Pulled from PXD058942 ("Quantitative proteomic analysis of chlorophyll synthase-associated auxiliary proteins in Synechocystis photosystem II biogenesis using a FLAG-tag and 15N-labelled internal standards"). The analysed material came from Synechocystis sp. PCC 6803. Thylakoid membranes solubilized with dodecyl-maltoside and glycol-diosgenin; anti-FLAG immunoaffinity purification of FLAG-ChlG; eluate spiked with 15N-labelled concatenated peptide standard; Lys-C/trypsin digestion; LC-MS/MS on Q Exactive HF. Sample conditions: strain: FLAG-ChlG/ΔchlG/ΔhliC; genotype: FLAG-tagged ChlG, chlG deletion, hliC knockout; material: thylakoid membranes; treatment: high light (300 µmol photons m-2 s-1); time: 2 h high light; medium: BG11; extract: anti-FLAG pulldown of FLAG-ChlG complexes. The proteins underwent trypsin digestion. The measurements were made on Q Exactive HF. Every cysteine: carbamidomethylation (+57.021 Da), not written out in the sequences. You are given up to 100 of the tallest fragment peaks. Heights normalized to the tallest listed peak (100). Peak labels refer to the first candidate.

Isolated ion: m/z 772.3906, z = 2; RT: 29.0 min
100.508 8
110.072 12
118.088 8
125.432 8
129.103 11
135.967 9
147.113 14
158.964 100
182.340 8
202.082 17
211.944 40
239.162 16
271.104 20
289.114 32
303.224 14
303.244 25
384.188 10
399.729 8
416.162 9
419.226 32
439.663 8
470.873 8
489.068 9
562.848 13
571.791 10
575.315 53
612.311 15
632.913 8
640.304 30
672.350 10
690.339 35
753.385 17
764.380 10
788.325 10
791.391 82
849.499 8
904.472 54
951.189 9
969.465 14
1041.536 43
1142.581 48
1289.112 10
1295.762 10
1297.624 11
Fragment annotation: y1 = 147.113; y5 = 419.226; y7 = 575.315; y8 = 690.339; y9 = 791.391; y10 = 904.472; y11 = 1041.536; y12 = 1142.581; y12^2+ = 571.791; b2 = 202.082; b3 = 289.114; b6 = 640.304; b7 = 753.385; b9 = 969.465; y1-18 = 129.103; b3-18 = 271.104; b4-18 = 384.188; a6 = 612.311; immonium H = 110.072
Proposed sequence: SNSITHITN[+0.9840]GVSGGAK
Posterior probability: 99%
Competing matches: none
PTMs: deamidation on N9 | Monoisotopic mass: 1542.7638 Da | Precursor mass error: +1.8 ppm | Matched intensity: 59% | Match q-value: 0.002 | Protein's organism: Synechocystis sp. | Observed mass: 1542.767 Da